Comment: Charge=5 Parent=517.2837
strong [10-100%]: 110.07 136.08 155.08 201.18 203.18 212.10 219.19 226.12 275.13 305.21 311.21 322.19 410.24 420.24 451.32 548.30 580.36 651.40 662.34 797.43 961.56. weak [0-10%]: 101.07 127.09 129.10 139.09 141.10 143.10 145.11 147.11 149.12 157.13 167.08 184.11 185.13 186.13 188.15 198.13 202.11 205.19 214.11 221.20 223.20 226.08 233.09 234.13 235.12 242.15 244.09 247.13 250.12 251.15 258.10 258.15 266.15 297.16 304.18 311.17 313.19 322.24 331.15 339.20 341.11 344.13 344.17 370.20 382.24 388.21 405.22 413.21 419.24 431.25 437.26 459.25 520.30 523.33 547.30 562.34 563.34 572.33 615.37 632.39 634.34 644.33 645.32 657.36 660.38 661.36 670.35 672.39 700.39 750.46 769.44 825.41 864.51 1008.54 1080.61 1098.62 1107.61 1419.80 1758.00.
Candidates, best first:
* (itraq8)-DQNYPGAIAIHHPNVAEK(itraq8) (confidence 0.99)
Theoretical neutral mass: 2581.3862 Da | Mass error: -1.6 ppm | Intensity explained: 66% | Species: Achromobacter lyticus | Residues the ladder does not order: P5-I8, A9-H11
Assigned peaks:
mz,ion
101.07,immonium Q
110.07,immonium H
127.09,internal PG-CO
136.08,immonium Y
155.08,internal PG
157.13,internal AI-CO
184.11,internal PN-CO
185.13,internal AI
212.10,internal PN
226.12,internal PGA
235.12,internal HP
242.15,internal GAI
247.13,internal HH-CO
251.15,internal IH
275.13,internal HH
305.21,whole tag
311.17,internal PNV
322.19,internal AIH
339.20,internal PGAI
388.21,internal IHH
410.24,internal PGAIA
420.24,b1+
451.32,y1+
520.30,a2+
523.33,internal PGAIAI
548.30,b2+
562.34,y2-H2O+
563.34,y2-NH3+
580.36,y2+
634.34,a3+
644.33,b3-H2O+
645.32,b3-NH3+
651.40,y3+
662.34,b3+
750.46,y4+
825.41,b4+
864.51,y5+
961.56,y6+
1080.61,y7-H2O+
1098.62,y7+
1419.80,y10+
1758.00,y14+

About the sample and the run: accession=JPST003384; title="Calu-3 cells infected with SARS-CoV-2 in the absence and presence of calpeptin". Sample species: Homo sapiens. Cell lysate proteins digested and fractionated (apparently cation exchange, CEX fractions); 85 min LC gradient on a TripleTOF 5600. Recorded for this sample: strain: Calu-3; material: cells. For digestion, trypsin was used. Data acquired on TripleTOF 5600.